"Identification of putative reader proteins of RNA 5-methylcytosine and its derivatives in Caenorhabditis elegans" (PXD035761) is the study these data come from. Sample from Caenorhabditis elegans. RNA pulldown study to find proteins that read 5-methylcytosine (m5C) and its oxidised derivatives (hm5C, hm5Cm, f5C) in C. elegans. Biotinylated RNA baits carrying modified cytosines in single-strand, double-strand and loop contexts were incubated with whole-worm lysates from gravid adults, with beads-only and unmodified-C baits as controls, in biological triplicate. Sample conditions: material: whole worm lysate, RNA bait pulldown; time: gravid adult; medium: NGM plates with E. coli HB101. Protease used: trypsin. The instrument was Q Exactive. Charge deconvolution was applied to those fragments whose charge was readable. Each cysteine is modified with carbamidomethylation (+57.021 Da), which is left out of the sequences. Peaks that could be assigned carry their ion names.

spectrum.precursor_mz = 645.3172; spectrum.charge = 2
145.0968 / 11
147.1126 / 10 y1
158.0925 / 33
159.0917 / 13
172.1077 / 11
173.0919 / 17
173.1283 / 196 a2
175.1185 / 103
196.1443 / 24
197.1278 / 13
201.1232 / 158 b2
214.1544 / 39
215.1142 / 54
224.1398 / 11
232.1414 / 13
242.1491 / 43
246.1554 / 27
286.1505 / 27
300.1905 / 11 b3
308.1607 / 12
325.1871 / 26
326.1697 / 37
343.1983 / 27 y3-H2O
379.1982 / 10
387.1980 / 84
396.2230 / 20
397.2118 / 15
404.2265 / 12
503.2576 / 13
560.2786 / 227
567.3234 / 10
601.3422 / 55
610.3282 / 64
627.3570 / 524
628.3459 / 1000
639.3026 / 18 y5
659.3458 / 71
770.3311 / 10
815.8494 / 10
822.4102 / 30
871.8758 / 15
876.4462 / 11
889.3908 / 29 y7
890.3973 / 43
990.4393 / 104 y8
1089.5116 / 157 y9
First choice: TVVTSYYDVDK, 99%
Mods: none
Chemical formula: C58H88N12O21
Monoisotopic mass: 1288.6187 Da
Error: +0.9 ppm
Matched intensity: 21%
Bonds covered: 5 of 10
Observed mass: 1288.620 Da
Order not fixed by the main ion series: T1-V2, S5-Y6, Y7-D10